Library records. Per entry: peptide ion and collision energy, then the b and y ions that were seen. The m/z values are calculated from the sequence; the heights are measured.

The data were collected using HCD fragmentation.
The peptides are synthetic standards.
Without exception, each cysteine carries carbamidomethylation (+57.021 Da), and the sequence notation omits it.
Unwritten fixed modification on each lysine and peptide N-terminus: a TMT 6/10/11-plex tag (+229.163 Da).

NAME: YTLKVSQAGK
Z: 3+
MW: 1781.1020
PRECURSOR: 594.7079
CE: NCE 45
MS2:
	376.276; 74 y1
	393.234; 100 b1
	433.297; 85 y2
	482.815; 51 b4^2
	494.281; 83 b2
	504.334; 86 y3
	532.349; 11 b5^2
	575.865; 15 b6^2
	588.379; 5 y7^2
	607.365; 43 b3
	632.393; 29 y4
	639.895; 13 b7^2
	644.921; 5 y8^2
	695.445; 8 y9^2
	719.425; 77 y5
	818.493; 35 y6
	964.623; 7 b4
//

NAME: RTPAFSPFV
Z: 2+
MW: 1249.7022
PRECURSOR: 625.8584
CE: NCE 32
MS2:
	118.086; 4 y1
	265.155; 22 y2
	328.208; 6 b4^2
	362.207; 64 y3
	386.271; 8 b1
	401.742; 18 b5^2
	445.258; 45 b6^2
	449.239; 15 y4
	487.319; 6 b2
	493.785; 53 b7^2
	567.319; 98 b8^2
	655.409; 13 b4
	802.477; 39 b5
	889.509; 100 b6
	1133.630; 13 b8
//

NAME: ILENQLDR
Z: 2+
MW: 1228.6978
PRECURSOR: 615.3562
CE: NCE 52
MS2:
	175.119; 100 y1
	290.146; 8 y2
	343.254; 65 b1
	403.230; 4 y3
	456.338; 36 b2
	531.289; 2 y4
	585.381; 26 b3
	645.331; 6 y5
	699.424; 10 b4
	774.374; 2 y6
	827.482; 1 b5
	887.458; 2 y7
//

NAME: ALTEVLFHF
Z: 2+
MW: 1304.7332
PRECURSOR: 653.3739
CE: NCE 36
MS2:
	301.207; 7 b1
	303.145; 46 y2
	414.291; 10 b2
	450.214; 5 y3
	515.339; 9 b3
	563.298; 2 y4
	570.834; 2 b8^2
	644.382; 74 b4
	743.450; 100 b5
	856.534; 95 b6
	1003.603; 28 b7
//

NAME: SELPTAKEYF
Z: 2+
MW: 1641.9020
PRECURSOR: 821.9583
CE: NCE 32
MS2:
	317.202; 15 b1
	446.245; 84 b2
	542.797; 4 y7^2
	559.329; 72 b3
	593.366; 27 b7^2
	656.382; 5 b4
	657.887; 67 b8^2
	739.419; 45 b9^2
	757.429; 13 b5
	815.450; 18 y4
	828.466; 14 b6
	886.487; 14 y5
	987.535; 9 y6
	1084.588; 100 y7
	1197.672; 23 y8
	1326.714; 10 y9
//

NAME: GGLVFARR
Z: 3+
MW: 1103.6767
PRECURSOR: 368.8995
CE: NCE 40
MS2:
	175.119; 79 y1
	201.632; 2 y3^2
	275.166; 4 y4^2
	287.192; 14 b1
	324.701; 5 y5^2
	344.213; 100 b2
	381.243; 2 y6^2
	402.257; 5 y3
	409.753; 3 y7^2
	457.297; 60 b3
	549.326; 7 y4
	556.366; 13 b4
	648.394; 3 y5
	703.434; 2 b5
//

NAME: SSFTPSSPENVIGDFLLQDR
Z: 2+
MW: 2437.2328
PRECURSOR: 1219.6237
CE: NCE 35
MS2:
	175.119; 48 y1
	290.146; 7 y2
	317.202; 23 b1
	404.234; 31 b2
	418.204; 9 y3
	531.289; 9 y4
	551.303; 63 b3
	644.373; 6 y5
	652.350; 100 b4
	749.403; 2 b5
	758.394; 1 y13^2
	791.441; 87 y6
	836.435; 20 b6
	893.952; 2 y16^2
	906.468; 10 y7
	923.467; 34 b7
	963.489; 24 y8
	1076.573; 18 y9
	1149.562; 9 b9
	1175.642; 8 y10
	1263.605; 13 b10
	1289.685; 14 y11
	1362.674; 14 b11
	1418.727; 2 y12
	1475.758; 8 b12
	1515.780; 35 y13
	1532.779; 2 b13
	1602.812; 9 y14
	1647.806; 16 b14
	1689.844; 6 y15
	1786.897; 48 y16
	1794.875; 2 b15
	1887.945; 8 y17
	1907.959; 2 b16
//